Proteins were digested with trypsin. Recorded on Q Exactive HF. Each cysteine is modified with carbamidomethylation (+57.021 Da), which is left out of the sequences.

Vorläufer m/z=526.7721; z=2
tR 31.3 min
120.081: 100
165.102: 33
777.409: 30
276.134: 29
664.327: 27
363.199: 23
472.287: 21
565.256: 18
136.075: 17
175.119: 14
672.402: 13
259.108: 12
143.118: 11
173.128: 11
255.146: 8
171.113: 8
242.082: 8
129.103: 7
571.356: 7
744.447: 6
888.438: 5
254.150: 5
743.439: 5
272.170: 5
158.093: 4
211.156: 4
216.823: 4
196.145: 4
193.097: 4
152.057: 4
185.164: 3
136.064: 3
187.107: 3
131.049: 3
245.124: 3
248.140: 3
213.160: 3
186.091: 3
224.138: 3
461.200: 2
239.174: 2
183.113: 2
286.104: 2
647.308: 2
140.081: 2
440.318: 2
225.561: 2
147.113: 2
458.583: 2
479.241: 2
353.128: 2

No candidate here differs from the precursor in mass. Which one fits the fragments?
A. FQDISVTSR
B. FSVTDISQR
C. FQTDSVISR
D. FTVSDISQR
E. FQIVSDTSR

Answer: E
Matched b and y ions: 4 for A, 1 for B, 3 for C, 1 for D and 6 for E.

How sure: 0.99
Peaks accounted for:
120.081	Imm-F
158.093	y1-NH3
175.119	y1
185.164	internal IV-CO
187.107	internal VS
213.160	internal IV
245.124	y2-NH3
248.140	a2
259.108	b2-NH3
276.134	b2
363.199	y3
461.200	y4-NH3
565.256	y5
664.327	y6
777.409	y7
888.438	y8-NH3